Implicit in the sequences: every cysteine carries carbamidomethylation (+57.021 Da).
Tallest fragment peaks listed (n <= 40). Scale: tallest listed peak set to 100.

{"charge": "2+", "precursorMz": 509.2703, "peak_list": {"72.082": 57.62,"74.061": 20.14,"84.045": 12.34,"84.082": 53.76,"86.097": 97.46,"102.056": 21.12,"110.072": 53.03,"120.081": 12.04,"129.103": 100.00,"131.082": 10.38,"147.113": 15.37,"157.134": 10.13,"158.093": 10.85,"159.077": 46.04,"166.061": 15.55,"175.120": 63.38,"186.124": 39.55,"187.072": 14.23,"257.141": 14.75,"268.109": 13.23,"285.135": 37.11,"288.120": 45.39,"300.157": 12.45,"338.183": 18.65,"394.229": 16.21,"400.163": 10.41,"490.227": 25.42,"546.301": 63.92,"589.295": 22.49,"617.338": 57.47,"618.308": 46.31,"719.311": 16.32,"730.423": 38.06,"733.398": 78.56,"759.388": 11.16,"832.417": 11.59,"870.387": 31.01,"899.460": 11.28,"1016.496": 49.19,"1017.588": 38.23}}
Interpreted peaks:
m/z 86.10: imm L/I
m/z 546.30: y(5)
m/z 175.12: y(1)
m/z 617.34: y(6)
m/z 159.08: b(2)
m/z 288.12: b(3)
m/z 730.42: y(7)
m/z 102.06: imm E
m/z 74.06: a(1)
m/z 300.16: GEL internal
m/z 84.05: imm E-18
m/z 899.46: y(9)-17
m/z 158.09: y(1)-17
m/z 131.08: a(2)
Rank 1: TGELAGSLNR - probable, 95%
Chemical formula: C41H72N14O16 | Mass error: +1.0 ppm | Explained intensity: 39% | Cleavages seen: 5 of 9 | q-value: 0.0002 | Source protein: Linear gramicidin synthase subunit B (lgrB1, A0ABY3YSQ8) | Location: 432-441 | Protein's organism: Streptomyces rimosus | Neutral mass: 1016.526 Da | Residues whose order the peaks leave open: T1-G2, G6-N9

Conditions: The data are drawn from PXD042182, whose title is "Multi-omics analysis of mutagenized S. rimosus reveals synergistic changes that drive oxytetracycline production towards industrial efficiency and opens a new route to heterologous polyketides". The sample is from Streptomyces rimosus subsp. rimosus. The sample: material: cells. Digestion protease: trypsin. Mass spectrometer: Q Exactive HF. These are deconvoluted peaks, so an ion of higher charge, the precursor included, can appear at its 1+ m/z.